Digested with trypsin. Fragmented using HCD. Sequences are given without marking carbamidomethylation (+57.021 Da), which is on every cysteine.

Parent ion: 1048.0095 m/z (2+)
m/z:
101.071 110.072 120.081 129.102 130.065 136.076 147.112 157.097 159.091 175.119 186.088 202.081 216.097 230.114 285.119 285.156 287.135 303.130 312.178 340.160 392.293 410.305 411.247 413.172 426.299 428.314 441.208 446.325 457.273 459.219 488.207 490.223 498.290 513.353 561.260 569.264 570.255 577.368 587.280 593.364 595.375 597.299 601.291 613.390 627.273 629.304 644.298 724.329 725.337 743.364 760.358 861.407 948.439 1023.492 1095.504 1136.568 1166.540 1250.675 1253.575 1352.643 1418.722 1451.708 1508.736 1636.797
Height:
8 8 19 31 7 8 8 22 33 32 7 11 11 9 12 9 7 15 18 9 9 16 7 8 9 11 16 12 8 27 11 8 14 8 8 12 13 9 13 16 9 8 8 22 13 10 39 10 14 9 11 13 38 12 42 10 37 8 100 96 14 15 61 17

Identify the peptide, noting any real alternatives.
(+43.01)-LSNTQGVVSAFSTMMSVHR (prob. 99%)

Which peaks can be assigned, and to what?
175.119: y1
312.178: y2
411.247: y3
760.358: y6
861.407: y7
948.439: y8
1095.504: y9
1166.540: y10
1253.575: y11
1352.643: y12
1451.708: y13
1508.736: y14
1636.797: y15
157.097: b1
459.219: b4
587.280: b5
644.298: b6
743.364: b7
340.160: b3-H2O
441.208: b4-H2O
569.264: b5-H2O
570.255: b5-NH3
627.273: b6-NH3
129.102: a1
186.088: QG internal
202.081: SN internal
216.097: NT internal
230.114: TQ internal
285.119: SNT-H2O internal
285.156: QGV internal
287.135: TQG internal
303.130: SNT internal
101.071: imm Q
110.072: imm H
120.081: imm F

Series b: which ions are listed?
b1, b4, b5, b6 and b7.

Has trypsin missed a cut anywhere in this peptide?
Zero missed sites.

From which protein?
ATP synthase peripheral stalk subunit OSCP, mitochondrial (ATP5PO, P48047), residues 118 to 136.